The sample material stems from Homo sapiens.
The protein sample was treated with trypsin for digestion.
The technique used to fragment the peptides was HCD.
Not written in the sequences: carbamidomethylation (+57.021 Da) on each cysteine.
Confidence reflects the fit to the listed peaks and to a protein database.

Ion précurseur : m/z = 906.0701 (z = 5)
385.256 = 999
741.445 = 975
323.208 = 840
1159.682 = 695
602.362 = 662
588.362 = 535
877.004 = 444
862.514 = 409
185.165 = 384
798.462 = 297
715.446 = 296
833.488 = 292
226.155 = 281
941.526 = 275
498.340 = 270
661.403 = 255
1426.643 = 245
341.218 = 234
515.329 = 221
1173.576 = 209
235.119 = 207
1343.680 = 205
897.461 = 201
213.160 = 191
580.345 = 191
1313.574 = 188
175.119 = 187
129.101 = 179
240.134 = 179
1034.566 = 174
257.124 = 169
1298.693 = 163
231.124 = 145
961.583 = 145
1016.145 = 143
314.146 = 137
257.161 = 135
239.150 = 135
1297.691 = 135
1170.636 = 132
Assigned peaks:
| m/z | ion |
|---|---|
| 175.119 | y1 |
| 515.329 | y5 |
| 602.362 | y6 |
| 715.446 | y7 |
| 862.514 | y8 |
| 961.583 | y9 |
| 1159.682 | y11 |
| 580.345 | y11(2+) |
| 741.445 | y14(2+) |
| 833.488 | y16(2+) |
| 877.004 | y17(2+) |
| 1034.566 | y19(2+) |
| 213.160 | b2 |
| 341.218 | b3 |
| 941.526 | b8 |
| 323.208 | b3-H2O |
| 226.155 | b4-H2O(2+) |
| 588.362 | b5-H2O |
| 185.165 | a2 |
| 235.119 | internal-HP |
| 257.161 | internal-QK |
Possible identities: {"IVQKHPHTGDTKEEKDKDDQEWESPSPPKPTVFISGVIAR": "90%"}
Modifications: none; Calculated monoisotopic mass: 4525.2878 Da; Precursor error: +5.8 ppm; Share of listed intensity explained: 64%; Protein: Death-associated protein 1 (DAP, P51397); Location: 26-65; Observed mass: 4525.314 Da; Order not fixed by the main ion series: I1-V2, K4-T8, G9-E21, W22-E23, P25-S26, P27-K29, P30-T31, G36-A39